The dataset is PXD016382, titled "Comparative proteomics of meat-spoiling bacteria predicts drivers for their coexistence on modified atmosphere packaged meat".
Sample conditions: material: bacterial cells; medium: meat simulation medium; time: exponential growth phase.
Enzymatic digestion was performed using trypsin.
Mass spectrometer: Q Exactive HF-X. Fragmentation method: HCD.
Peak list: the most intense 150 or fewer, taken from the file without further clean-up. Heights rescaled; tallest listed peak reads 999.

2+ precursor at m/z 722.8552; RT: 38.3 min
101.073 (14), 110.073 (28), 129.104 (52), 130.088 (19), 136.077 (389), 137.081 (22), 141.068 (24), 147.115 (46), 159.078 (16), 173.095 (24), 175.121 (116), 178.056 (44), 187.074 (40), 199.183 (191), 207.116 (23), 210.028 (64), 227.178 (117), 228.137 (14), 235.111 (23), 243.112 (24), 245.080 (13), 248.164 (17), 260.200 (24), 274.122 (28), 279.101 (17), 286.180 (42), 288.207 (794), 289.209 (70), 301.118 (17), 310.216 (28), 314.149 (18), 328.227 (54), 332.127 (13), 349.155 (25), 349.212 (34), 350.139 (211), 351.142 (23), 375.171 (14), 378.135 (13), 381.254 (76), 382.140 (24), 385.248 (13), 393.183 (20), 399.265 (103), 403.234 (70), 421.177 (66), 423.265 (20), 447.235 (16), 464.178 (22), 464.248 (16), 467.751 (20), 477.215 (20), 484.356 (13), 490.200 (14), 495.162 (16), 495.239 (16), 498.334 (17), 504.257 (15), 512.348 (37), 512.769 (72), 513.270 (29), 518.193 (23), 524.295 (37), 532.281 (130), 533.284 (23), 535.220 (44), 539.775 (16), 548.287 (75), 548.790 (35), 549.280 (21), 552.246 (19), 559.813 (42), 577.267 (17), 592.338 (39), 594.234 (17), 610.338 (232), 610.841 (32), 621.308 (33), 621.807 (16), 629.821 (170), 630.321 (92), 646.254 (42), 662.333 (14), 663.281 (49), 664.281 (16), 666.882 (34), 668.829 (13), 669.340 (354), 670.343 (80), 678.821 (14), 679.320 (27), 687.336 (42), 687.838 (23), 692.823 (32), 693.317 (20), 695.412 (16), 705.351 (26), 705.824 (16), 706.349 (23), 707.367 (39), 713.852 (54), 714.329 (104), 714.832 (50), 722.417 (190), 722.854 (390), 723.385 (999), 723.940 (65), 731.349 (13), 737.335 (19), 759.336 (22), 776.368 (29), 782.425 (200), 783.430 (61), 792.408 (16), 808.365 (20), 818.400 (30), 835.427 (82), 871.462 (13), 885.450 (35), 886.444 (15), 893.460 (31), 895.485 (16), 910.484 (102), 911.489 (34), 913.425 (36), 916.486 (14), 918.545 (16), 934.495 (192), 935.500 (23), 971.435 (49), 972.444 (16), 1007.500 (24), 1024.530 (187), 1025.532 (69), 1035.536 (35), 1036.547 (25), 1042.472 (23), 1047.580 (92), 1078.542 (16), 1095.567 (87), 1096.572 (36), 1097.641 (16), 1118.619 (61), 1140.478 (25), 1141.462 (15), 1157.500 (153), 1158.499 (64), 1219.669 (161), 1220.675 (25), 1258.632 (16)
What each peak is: {"101.073": "imm(Q)", "110.073": "imm(H)", "136.077": "imm(Y)", "137.081": "imm(Y) M+1", "159.078": "a2", "175.121": "y1", "187.074": "b2", "207.116": "internal YA-CO", "235.111": "internal YA", "243.112": "internal NQ", "245.080": "internal ED", "279.101": "internal DY", "288.207": "y2", "289.209": "y2 M+1", "314.149": "internal ANQ", "332.127": "b3-H2O", "349.155": "internal YAN", "350.139": "b3", "351.142": "b3 M+1", "382.140": "internal HED", "393.183": "a4", "403.234": "y3", "421.177": "b4", "447.235": "y7-NH3(2+)", "477.215": "internal YANQ", "504.257": "y8-NH3(2+)", "512.769": "y8(2+)", "513.270": "y8(2+) M+1", "518.193": "b5-NH3", "532.281": "y4", "533.284": "y4 M+1", "535.220": "b5", "539.775": "y9-NH3(2+)", "548.287": "y9(2+)", "548.790": "y9(2+) M+1", "621.308": "y10-NH3(2+)", "621.807": "y10-NH3(2+) M+1", "629.821": "y10(2+)", "630.321": "y10(2+) M+1", "646.254": "b6-NH3", "663.281": "b6", "664.281": "b6 M+1", "669.340": "y5", "670.343": "y5 M+1", "678.821": "y11-NH3(2+)", "687.336": "y11(2+)", "687.838": "y11(2+) M+1", "713.852": "precursor-H2O(2+)", "722.854": "precursor(2+)", "759.336": "b7-NH3", "776.368": "b7", "782.425": "y6", "783.430": "y6 M+1", "893.460": "y7-NH3", "910.484": "y7", "911.489": "y7 M+1", "913.425": "b8", "1007.500": "y8-NH3", "1024.530": "y8", "1025.532": "y8 M+1", "1042.472": "b9", "1078.542": "y9-NH3", "1095.567": "y9", "1096.572": "y9 M+1", "1140.478": "b10-NH3", "1157.500": "b10", "1158.499": "b10 M+1", "1258.632": "y10"}
Match: ADYANQLHEDLR (confident, 99%)
Mods: none
Calculated monoisotopic mass: 1443.6743 Da
Mass error: +14.9 ppm
Explained intensity: 54%
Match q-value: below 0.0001
Protein match: Small ribosomal subunit protein uS3 (rpsC, A0AB35G0I9)
Location: 27-38
Protein's organism: Leuconostoc gelidum
Observed mass: 1443.696 Da
Further peaks fit a co-eluting peptide: LITAIVQDKDTTK (2+, m/z 723.42): y1 147.115, b2 227.178, y2 248.164, b3 328.227, y3 349.212, b4 399.265, b5 512.348, y5 592.338, y6 707.367, y7 835.427, y8 934.495, y9 1047.580, b10 1097.641, y10 1118.619, y11 1219.669